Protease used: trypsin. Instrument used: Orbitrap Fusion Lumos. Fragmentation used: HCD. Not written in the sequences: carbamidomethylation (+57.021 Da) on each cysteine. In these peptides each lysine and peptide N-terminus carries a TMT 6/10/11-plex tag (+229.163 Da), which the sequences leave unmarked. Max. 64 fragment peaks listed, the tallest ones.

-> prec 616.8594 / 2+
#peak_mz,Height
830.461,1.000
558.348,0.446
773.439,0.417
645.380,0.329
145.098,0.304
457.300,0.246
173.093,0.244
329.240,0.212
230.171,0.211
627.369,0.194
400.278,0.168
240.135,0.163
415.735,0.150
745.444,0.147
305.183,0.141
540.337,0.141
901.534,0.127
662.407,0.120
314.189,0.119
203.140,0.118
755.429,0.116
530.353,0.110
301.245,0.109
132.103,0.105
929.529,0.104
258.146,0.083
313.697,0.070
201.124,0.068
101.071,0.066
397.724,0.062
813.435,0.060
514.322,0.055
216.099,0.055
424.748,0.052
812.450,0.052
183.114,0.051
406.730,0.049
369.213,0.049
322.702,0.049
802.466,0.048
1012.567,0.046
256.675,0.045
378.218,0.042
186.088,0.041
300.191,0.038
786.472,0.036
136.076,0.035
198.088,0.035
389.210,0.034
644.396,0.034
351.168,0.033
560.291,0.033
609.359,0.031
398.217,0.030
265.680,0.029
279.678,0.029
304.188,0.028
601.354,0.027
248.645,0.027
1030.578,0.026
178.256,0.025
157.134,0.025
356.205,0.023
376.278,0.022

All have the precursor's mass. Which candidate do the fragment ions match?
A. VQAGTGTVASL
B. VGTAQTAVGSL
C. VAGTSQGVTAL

Best fit: C
b and y ions matched: 3 for A, 3 for B and 12 for C.

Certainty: 99%
Peaks accounted for: 101.071 immonium Q | 132.103 y1 | 145.098 int TA-CO | 173.093 int TA | 183.114 int VT-H2O | 186.088 int QG | 198.088 int SQ-H2O | 201.124 int VT | 203.140 y2 | 216.099 int SQ | 230.171 whole tag | 240.135 int GVT-H2O | 258.146 int GVT | 301.245 a1 | 304.188 y3 | 329.240 b1 | 400.278 b2 | 457.300 b3 | 530.353 a4 | 540.337 b4-H2O | 558.348 b4 | 627.369 b5-H2O | 645.380 b5 | 745.444 a6 | 755.429 b6-H2O | 773.439 b6 | 802.466 a7 | 812.450 b7-H2O | 813.435 b7-NH3 | 830.461 b7 | 901.534 a8 | 929.529 b8 | 1012.567 b9-H2O | 1030.578 b9